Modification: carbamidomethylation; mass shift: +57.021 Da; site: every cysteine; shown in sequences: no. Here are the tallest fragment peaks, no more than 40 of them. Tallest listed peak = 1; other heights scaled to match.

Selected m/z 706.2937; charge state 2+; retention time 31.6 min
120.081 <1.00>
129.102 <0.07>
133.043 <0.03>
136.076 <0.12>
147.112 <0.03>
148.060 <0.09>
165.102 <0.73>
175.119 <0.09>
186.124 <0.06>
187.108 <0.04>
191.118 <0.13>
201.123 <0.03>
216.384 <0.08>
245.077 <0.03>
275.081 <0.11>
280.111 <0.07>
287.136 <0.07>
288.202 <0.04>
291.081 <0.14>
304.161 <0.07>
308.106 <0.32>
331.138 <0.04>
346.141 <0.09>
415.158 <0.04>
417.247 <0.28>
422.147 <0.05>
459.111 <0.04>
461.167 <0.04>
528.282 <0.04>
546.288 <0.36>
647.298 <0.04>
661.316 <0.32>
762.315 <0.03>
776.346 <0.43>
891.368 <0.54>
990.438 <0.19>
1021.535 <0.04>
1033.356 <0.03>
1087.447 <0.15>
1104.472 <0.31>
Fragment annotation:
120.081,F immonium
891.368,y7
776.346,y6
546.288,y4
308.106,b2
661.316,y5
1104.472,y9
417.247,y3
990.438,y8
1087.447,y9-NH3
275.081,int. CN
148.060,y1
280.111,a2
287.136,y2-NH3
304.161,y2
422.147,b3
528.282,y4-H2O
133.043,C(cam) immonium
245.077,int. DE
Sequence: FCNVDDDELRE
Certainty: 0.99
Modified residues: only the fixed ones; Elemental formula: C57H86N16O24S; Precursor error: +0.5 ppm; Bond coverage: 9 of 10; Source protein: Cullin-associated NEDD8-dissociated protein 1 (Cand1, Q6ZQ38); Location: 263-273; Specificity: one end was not made by the enzyme; Stretches of unproven order: F1-C2

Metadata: Origin (species): Mus musculus. The protease here was trypsin. The data come from Q Exactive HF.